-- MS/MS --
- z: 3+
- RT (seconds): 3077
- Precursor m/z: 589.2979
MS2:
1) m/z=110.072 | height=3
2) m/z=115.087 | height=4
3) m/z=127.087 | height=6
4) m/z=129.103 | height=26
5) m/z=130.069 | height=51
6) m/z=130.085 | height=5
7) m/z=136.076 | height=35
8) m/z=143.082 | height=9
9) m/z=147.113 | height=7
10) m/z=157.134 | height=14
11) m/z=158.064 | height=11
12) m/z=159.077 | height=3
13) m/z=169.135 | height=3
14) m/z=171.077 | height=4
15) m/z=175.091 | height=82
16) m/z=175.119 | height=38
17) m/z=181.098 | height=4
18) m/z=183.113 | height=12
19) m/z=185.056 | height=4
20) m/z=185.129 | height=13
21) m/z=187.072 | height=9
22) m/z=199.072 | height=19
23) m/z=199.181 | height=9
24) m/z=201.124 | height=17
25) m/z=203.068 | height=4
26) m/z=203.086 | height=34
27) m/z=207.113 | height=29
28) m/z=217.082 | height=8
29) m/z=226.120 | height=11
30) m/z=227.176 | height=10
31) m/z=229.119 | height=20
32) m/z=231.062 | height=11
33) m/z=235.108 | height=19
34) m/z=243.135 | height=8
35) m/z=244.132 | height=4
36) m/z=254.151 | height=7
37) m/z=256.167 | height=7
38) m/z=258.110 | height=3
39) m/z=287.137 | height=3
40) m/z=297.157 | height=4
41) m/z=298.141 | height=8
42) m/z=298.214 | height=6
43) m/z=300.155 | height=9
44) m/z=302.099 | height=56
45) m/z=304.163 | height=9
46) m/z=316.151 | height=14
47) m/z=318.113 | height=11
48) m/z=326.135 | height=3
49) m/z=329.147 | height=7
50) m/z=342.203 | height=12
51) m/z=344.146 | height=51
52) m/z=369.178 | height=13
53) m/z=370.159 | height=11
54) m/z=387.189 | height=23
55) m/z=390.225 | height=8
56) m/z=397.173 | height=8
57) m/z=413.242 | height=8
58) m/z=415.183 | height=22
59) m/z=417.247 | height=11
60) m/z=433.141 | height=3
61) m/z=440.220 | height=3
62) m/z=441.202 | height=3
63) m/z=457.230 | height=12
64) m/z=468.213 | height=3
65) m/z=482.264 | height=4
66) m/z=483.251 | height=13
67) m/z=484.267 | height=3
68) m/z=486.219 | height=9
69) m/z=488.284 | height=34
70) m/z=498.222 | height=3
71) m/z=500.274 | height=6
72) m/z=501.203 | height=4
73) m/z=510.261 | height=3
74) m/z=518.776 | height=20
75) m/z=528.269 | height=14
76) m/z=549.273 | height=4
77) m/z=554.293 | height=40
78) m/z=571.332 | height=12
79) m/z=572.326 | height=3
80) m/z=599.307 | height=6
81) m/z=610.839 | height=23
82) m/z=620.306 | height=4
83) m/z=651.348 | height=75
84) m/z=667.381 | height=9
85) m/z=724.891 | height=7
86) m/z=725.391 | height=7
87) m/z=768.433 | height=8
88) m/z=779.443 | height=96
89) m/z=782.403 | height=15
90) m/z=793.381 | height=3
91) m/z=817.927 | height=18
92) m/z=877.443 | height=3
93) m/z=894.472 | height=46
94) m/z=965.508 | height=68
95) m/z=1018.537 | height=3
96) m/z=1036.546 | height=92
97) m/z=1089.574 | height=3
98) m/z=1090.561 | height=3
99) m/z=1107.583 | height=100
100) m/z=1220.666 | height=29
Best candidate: MADDLLAAADKYALER
Chance of being right: 70%
Other contenders: MADN[Deamidated]LLAAADKYALER (20%)
Precursor neutral mass: 1764.872 Da
Fragment matches, taking the likeliest candidate:
- 175.119: y1+ +R
- 304.163: y2+ +E
- 417.247: y3+ +L
- 488.284: y4+ +A
- 651.348: y5+ +Y
- 779.443: y6+ +K
- 390.225: y6++
- 894.472: y7+ +D
- 965.508: y8+ +A
- 1036.546: y9+ +A
- 518.776: y9++
- 1107.583: y10+ +A
- 554.293: y10++
- 1220.666: y11+ +L
- 610.839: y11++
- 667.381: y12++ +L
- 724.891: y13++ +D
- 782.403: y14++ +D
- 817.927: y15++ +A
- 203.086: b2+ +MA
- 318.113: b3+ +D
- 433.141: b4+ +D
- 287.137: y2-NH3+
- 877.443: y7-NH3+
- 1018.537: y9-H2O+
- 510.261: y9-NH3++
- 1089.574: y10-H2O+
- 1090.561: y10-NH3+
- 549.273: b11-H2O++
- 175.091: a2+
- 115.087: int(AA-CO)
- 143.082: int(AA)
- 157.134: int(LA-CO)
- 159.077: int(AD-CO)
- 185.129: int(LA)
- 187.072: int(AD)
- 199.181: int(LL-CO)
- 201.124: int(DL-CO)
- 203.068: int(DD-CO)
- 207.113: int(YA-CO)
- 227.176: int(LL)
- 229.119: int(DL)
- 231.062: int(DD)
- 235.108: int(YA)
- 243.135: int(LE)
- 256.167: int(LAA)
- 258.110: int(AAD)
- 298.214: int(LLA)
- 302.099: int(ADD)
- 329.147: int(AAAD)
- 342.203: int(DLL)
- 344.146: int(DDL)
- 413.242: int(DLLA)
- 415.183: int(ADDL)
- 457.230: int(DDLL)
- 136.076: imm. Y
- 725.391: y13++ M+1

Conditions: The material is from Homo sapiens. Proteolysis was carried out with trypsin. MS2 fragmentation method: HCD.